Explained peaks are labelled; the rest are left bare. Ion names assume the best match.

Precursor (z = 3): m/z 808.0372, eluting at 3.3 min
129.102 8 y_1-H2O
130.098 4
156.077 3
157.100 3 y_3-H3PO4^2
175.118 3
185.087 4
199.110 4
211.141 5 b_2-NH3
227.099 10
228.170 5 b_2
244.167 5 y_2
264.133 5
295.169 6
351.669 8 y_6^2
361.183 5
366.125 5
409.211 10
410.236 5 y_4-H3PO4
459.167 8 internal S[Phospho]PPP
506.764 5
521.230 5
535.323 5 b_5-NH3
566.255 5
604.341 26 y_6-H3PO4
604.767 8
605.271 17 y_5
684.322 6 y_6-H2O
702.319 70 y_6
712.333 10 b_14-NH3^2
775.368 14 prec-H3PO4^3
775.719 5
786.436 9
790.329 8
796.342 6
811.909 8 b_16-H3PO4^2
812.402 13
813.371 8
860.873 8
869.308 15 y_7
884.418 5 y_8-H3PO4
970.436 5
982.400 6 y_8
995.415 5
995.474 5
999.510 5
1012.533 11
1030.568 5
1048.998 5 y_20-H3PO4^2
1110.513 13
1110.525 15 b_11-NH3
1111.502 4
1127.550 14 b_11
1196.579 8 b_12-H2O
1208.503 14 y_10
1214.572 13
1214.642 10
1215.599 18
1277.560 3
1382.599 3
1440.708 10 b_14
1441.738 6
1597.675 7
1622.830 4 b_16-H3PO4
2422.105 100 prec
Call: VKPLNSGNETSSPELS[Phospho]PPPS[Phospho]PK
Estimated probability: 90%
Mods: phosphorylation on S16 and phosphorylation on S20 | Elemental formula: C98H162N26O41P2 | Precursor error: +1.3 ppm | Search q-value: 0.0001 | Order not shown by the fragments: V1-K2, P3-S11, P13-E14, P18-S20, P21-K22

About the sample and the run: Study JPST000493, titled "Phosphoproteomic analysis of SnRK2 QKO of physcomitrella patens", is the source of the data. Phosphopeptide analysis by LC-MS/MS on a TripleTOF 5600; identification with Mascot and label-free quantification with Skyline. Sample details: organism: Physcomitrella patens. Cleavage enzyme: trypsin. Acquisition was done on TripleTOF 5600.